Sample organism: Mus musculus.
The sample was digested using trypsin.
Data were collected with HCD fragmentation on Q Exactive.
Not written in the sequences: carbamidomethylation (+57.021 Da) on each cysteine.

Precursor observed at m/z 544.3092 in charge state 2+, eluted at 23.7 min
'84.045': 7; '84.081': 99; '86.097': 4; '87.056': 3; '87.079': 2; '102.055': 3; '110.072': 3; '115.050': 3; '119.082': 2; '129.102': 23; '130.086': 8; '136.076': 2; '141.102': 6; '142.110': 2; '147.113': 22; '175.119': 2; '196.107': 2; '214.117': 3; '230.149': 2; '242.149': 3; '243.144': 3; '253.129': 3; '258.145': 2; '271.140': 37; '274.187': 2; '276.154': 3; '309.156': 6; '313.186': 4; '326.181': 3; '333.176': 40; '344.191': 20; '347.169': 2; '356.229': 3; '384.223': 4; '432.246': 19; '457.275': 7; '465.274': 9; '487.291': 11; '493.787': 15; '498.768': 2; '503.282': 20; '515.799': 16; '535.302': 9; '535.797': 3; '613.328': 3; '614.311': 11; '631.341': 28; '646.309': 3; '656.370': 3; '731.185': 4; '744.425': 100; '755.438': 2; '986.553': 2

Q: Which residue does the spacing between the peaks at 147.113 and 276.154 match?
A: gap=129.041; residue=glutamate (E); residue mass=129.043

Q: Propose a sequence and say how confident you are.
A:
- TK(gg)LQAVGEK (firm, 99%)

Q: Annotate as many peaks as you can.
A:
84.05	immonium E-H2O
84.08	immonium K-NH3
86.10	immonium L/I
102.06	immonium E
129.10	y1-H2O
130.09	y1-NH3
147.11	y1
242.15	internal-LQ
258.15	y2-H2O
276.15	y2
313.19	internal-LQA
326.18	b2-H2O
333.18	y3
344.19	b2
356.23	internal-K(gg)L
432.25	y4
457.28	b3
493.79	y8(2+)
503.28	y5
535.30	precursor-H2O(2+)
535.80	precursor-NH3(2+)
613.33	y6-H2O
614.31	y6-NH3
631.34	y6
656.37	b5
744.43	y7
755.44	b6
986.55	y8

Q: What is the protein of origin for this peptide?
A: Phosphoinositide 3-kinase regulatory subunit 5 (Pik3r5, Q5SW28), residues 255 to 263.

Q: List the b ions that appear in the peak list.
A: b2, b3, b5 and b6.